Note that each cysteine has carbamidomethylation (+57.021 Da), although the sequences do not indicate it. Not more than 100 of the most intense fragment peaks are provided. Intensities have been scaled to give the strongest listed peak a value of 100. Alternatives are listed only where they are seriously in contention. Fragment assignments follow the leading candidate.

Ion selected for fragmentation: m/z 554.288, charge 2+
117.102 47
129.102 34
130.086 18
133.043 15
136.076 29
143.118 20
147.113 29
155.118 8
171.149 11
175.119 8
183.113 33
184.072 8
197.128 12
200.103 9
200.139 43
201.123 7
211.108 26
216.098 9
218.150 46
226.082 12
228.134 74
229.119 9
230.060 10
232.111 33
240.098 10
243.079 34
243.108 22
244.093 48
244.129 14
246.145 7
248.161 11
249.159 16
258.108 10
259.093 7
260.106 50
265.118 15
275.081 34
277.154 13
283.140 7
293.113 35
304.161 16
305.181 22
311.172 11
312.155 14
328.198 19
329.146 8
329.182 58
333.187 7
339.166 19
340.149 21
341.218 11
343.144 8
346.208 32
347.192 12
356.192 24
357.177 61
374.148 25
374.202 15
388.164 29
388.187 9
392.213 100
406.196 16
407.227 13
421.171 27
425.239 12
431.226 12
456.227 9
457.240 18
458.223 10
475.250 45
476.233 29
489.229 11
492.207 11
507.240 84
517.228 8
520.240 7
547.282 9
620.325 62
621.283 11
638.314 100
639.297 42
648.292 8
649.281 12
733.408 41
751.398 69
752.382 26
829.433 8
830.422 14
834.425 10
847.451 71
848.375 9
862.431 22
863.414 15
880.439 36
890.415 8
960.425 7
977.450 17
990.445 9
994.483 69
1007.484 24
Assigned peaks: y(1) +K at 147.11 | y(2) +A at 218.15 | y(3) +Q at 346.21 | y(4) +E at 475.25 | y(5) +Y at 638.31 | y(6) +L at 751.40 | y(7) +Q[Deamidated] at 880.44 | y(8) +N at 994.48 | b(2) +IN at 228.13 | b(3) +Q[Deamidated] at 357.18 | y(1)-H2O at 129.10 | y(1)-NH3 at 130.09 | y(2)-NH3 at 201.12 | y(3)-H2O at 328.20 | y(4)-H2O at 457.24 | y(4)-NH3 at 458.22 | y(5)-NH3 at 621.28 | y(7)-H2O at 862.43 | y(7)-NH3 at 863.41 | y(8)-NH3 at 977.45 | y(8)-NH3²⁺ at 489.23 | b(2)-NH3 at 211.11 | b(3)-H2O at 339.17 | b(3)-NH3 at 340.15 | a(2) at 200.14 | a(3) at 329.18 | EQA internal at 329.15 | Q[Deamidated]LY internal at 406.20 | YEQ internal at 421.17 | YEQA internal at 492.21 | NQ[Deamidated]LY internal at 520.24 | imm. Y at 136.08
Candidates: {"INQ[Deamidated]LYEQAK": "good, 95%"}
Modifications: deamidation on Q3 | Backbone bonds with an ion: 8 of 8 | Source protein: Fermitin family homolog 2 (FERMT2, Q96AC1) | Position in protein: 291-299
Probably co-isolated: VCNLIDSGTK (2+), giving y(2) at 248.16 | b(2) at 260.11 | y(3) at 305.18 | b(3) at 374.15 | y(4) at 392.21 | y(5) at 507.24 | y(6) at 620.33 | y(7) at 733.41 | y(8) at 847.45 | y(9) at 1007.48

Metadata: The analysed material came from Homo sapiens. Experimental condition: clinical group: histologically normal; time: adult; material: prostate; extract: basic reversed-phase peptide fractionation; method: basic reversed-phase fractionation, LTQ Orbitrap Elite; fraction: 05. Proteolytic enzyme: trypsin. Ions fragmented via HCD.